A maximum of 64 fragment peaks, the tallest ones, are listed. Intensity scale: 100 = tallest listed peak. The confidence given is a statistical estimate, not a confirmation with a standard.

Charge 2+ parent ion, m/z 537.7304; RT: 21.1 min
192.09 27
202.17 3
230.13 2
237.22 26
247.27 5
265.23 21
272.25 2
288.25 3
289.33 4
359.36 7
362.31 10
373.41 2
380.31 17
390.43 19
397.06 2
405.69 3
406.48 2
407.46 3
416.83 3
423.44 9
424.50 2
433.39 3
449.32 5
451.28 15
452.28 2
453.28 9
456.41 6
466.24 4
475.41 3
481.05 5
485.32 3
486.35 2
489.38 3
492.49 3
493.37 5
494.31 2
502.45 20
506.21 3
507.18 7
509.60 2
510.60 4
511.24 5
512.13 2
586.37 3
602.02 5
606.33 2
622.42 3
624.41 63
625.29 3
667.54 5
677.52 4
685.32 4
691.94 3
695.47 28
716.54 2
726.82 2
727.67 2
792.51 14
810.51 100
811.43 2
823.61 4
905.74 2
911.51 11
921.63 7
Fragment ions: 289.33: y2 +NR, 390.43: y3 +T, 624.41: y5 +SF, 695.47: y6 +A, 810.51: y7 +D, 911.51: y8 +T, 265.23: b2 +YT, 380.31: b3 +D, 451.28: b4 +A, 685.32: b6 +SF, 272.25: y2-NH3, 606.33: y5-H2O, 677.52: y6-H2O, 792.51: y7-H2O, 247.27: b2-H2O, 362.31: b3-H2O, 237.22: a2, 452.28: b4 13C, 625.29: y5 13C, 811.43: y7 13C
Proposed sequence: YTDASFTNR, probability 0.99
Modifications: none
Molecular formula: C46H67N13O17
Precursor error: -29.3 ppm
Backbone bonds with an ion: 6 of 8
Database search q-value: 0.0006
Taxon: Homo sapiens
Measured neutral mass: 1073.446 Da
Cleavage: one end was not made by the enzyme
Order not shown by the fragments: S5-F6, N8-R9

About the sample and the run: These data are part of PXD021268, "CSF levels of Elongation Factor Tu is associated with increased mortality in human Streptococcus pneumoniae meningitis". Taxon: Homo sapiens. Conditions of this sample: material: cerebrospinal fluid; clinical group: pneumococcal meningitis; time: hospital admission, before antibiotics. Digested with trypsin. The measurements used LTQ Orbitrap as the mass spectrometer and CID for fragmentation. Expect fragment mass errors of up to 0.5 m/z.